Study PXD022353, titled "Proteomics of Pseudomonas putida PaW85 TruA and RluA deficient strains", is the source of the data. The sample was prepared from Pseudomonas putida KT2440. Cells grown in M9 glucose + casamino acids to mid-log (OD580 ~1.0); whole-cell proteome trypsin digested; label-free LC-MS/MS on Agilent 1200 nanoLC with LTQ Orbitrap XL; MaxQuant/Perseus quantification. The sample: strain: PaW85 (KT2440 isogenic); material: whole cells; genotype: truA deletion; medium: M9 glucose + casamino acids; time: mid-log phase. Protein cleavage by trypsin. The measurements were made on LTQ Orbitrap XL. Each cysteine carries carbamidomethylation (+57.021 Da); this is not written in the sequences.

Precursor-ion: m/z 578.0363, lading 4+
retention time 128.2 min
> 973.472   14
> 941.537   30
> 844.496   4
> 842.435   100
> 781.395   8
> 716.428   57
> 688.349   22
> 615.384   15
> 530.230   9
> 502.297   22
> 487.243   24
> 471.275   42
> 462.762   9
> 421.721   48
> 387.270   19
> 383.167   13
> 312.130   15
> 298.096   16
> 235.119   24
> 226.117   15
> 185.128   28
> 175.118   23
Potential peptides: {"SSHAFFASVHCHPQTLDVLR": "99%"}
Mods: only the fixed ones
Chemical formula: C102H153N31O29S
Calculated monoisotopic mass: 2308.1171 Da
Precursor error: -0.4 ppm
Cleavages seen: 12 of 19
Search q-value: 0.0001
Source protein: Glycine dehydrogenase (decarboxylating) 1 (gcvP1, Q88P65)
Observed mass: 2308.116 Da
Fragment ions: 175.12 -> y1, 226.12 -> internal PQ, 235.12 -> internal HP, 298.10 -> internal HC, 312.13 -> b3, 383.17 -> b4, 387.27 -> y3, 462.76 -> y8-NH3^2+, 471.28 -> y8^2+, 502.30 -> y4, 530.23 -> b5, 615.38 -> y5, 688.35 -> y11^2+, 716.43 -> y6, 781.40 -> y13^2+, 844.50 -> y7, 941.54 -> y8